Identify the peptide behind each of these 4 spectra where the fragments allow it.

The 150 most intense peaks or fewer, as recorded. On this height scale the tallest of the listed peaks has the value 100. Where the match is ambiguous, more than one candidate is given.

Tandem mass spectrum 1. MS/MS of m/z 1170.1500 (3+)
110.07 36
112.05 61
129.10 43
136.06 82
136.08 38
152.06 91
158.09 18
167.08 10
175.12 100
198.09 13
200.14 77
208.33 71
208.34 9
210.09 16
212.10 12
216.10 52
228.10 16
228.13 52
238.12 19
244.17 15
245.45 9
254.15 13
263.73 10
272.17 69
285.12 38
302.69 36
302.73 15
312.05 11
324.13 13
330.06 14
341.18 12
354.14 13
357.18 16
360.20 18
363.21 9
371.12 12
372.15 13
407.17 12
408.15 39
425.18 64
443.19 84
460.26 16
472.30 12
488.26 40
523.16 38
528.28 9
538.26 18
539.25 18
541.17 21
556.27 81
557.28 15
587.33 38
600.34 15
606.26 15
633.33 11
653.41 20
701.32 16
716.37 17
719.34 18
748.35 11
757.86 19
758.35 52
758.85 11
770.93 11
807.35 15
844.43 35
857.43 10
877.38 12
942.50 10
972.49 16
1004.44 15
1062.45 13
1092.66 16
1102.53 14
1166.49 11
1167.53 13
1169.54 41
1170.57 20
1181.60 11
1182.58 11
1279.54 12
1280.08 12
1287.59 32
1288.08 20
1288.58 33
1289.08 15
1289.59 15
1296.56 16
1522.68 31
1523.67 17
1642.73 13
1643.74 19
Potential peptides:
#1 TNS[Phospho]SAIYPTGS[Phospho]SMVNGHGNNQQEQQEVQNAR with an M+2 precursor [25%]
#2 TNS[Phospho]SAIYPTGSS[Phospho]MVNGHGNNQQEQQEVQNAR with an M+2 precursor [25%]
#3 TNS[Phospho]SAIYPT[Phospho]GSSMVNGHGNNQQEQQEVQNAR with an M+2 precursor [15%]
The fragments leave the site open.
Assignments (first sequence): immonium H at 110.07, immonium Y at 136.08, y1-NH3 at 158.09, y1 at 175.12, b2-H2O at 198.09, b2 at 216.10, b3-H3PO4 at 285.12, internal QEV at 357.18, y3 at 360.20, b4-H3PO4 at 372.15, b5-H3PO4 at 443.19, y4 at 488.26, b5-H2O at 523.16, b5 at 541.17, b6-H3PO4 at 556.27, b6-H3PO4+i at 557.28, y5 at 587.33, y6 at 716.37, b7-H3PO4 at 719.34, y7 at 844.43, y8 at 972.49, y24-H3PO4²⁺ at 1296.56, y14 at 1642.73, y14+i at 1643.74

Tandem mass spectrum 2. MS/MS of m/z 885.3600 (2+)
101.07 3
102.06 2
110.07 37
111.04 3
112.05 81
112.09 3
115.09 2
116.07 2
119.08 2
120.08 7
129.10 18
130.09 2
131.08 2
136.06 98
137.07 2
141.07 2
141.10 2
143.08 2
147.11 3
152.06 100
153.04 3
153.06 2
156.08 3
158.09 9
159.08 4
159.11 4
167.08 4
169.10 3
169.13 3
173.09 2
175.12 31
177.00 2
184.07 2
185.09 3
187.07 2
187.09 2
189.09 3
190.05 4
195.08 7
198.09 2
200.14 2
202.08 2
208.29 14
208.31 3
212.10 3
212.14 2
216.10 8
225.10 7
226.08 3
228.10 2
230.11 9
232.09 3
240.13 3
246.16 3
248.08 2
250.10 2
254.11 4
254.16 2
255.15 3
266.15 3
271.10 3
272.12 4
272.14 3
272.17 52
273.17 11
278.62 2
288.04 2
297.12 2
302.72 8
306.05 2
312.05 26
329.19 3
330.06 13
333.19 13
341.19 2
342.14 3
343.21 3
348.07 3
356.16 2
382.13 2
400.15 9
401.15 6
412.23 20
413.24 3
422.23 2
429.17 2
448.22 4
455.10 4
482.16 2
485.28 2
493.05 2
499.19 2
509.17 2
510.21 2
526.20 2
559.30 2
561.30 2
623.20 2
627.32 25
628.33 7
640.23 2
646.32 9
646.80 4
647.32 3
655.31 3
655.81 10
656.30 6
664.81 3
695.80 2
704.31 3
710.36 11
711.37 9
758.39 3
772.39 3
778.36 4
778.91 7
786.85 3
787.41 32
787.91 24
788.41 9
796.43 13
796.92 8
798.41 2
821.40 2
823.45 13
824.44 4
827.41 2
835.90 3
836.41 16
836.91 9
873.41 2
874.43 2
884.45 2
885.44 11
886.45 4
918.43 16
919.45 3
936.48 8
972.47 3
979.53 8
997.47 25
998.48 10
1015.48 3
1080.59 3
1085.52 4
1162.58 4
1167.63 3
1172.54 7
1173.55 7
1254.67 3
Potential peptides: unknown

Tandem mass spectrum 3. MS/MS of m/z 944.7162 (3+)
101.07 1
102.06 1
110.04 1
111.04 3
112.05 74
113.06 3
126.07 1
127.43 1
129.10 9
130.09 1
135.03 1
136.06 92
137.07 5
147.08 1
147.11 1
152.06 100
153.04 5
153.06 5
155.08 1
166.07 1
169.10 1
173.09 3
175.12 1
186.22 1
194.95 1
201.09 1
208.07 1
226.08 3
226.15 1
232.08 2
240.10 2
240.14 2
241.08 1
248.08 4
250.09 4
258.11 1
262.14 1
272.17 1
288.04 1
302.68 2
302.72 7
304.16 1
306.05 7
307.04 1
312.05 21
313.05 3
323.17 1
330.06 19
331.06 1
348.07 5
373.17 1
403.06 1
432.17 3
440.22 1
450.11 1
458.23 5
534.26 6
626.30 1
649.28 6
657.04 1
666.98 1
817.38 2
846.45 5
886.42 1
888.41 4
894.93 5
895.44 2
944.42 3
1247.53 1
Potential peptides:
#1 AEKEPATASSGEEQADDEAS[Phospho]VDGSQDK with an M+1 precursor [85%]
Species: Neurospora crassa
Assignments: immonium Q at 101.07, immonium E at 102.06, y1-H2O at 129.10, y1-NH3 at 130.09, y1 at 147.11, a2 at 173.09, b2 at 201.09, y2 at 262.14, y3-NH3 at 373.17, b4-H2O at 440.22, b4 at 458.23, y5 at 534.26, y6 at 649.28, y8-H3PO4 at 817.38, y9-H3PO4 at 888.41, y12-H3PO4 at 1247.53

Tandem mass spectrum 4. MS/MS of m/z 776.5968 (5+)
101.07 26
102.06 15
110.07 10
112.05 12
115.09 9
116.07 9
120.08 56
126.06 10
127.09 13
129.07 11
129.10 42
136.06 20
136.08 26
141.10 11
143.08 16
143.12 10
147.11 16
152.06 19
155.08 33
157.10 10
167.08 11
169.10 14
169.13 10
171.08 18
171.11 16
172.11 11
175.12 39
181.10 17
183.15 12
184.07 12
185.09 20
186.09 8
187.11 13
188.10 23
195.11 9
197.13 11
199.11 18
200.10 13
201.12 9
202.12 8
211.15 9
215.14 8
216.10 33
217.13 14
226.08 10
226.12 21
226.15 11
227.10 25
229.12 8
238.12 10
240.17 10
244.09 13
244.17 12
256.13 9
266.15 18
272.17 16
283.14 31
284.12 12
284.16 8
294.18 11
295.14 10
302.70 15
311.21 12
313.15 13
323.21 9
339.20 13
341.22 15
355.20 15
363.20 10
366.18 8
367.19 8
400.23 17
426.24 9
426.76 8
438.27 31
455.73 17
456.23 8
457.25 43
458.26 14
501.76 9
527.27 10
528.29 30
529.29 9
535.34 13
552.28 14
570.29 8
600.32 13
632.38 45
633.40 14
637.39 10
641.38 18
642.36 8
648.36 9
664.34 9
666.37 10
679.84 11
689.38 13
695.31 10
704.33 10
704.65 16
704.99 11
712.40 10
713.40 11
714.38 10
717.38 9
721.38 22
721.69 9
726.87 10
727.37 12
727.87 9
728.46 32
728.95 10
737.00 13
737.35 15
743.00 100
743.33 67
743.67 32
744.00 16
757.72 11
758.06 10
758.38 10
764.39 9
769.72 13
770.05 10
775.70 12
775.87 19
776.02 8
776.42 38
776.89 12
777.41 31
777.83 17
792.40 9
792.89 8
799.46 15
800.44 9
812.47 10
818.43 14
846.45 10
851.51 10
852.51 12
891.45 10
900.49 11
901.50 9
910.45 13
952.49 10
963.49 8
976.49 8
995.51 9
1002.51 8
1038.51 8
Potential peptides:
#1 NTPSVAPLTSPFPGQPGIASPPPAGPFQQGAPT[Phospho]PPPPPK with an M+2 precursor [50%]
Assignments: immonium Q at 101.07, immonium F at 120.08, y1-H2O at 129.10, y1 at 147.11, y3²⁺ at 171.11, a2 at 188.10, b2 at 216.10, y2-H2O at 226.15, y2 at 244.17, b3-H2O at 295.14, b3 at 313.15, y3-H2O at 323.21, y3 at 341.22, y4 at 438.27, y8²⁺ at 455.73, y5 at 535.34, b6-H2O at 552.28, b6 at 570.29, y6 at 632.38, y8-H3PO4 at 812.47, y8 at 910.45, y10 at 1038.51

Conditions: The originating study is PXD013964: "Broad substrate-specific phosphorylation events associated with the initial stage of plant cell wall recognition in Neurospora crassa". The sample material stems from Neurospora crassa. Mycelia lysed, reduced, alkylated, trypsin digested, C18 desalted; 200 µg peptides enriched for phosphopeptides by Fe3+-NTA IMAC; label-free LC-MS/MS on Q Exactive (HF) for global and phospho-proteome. Sample conditions: strain: FGSC 2489; genotype: wild type; medium: Vogel's salts, pre-grown on 2% sucrose; treatment: glucomannodextrins; dose: 2 mM; time: 2 minute; extract: IMAC phosphopeptide enrichment. Proteolysis: trypsin.